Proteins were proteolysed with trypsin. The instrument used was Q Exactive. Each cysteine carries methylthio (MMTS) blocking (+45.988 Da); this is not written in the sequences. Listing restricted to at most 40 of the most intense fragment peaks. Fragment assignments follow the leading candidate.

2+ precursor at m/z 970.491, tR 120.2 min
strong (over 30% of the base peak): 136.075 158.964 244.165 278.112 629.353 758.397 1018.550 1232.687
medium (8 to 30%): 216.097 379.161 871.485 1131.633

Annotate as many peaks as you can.
244.165 y2; 629.353 y6; 758.397 y7; 871.485 y8; 1018.550 y9; 1131.633 y10; 1232.687 y11; 278.112 b2; 379.161 b3; 216.097 NT internal; 136.075 immonium Y

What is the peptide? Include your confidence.
YNTSNQTLFLETGNLPK 0.99

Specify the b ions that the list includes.
b2 and b3.

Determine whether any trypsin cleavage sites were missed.
Zero.

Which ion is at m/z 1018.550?
mz=1018.550; ion=y9; description=the last 9 residues (FLETGNLPK), charge 1+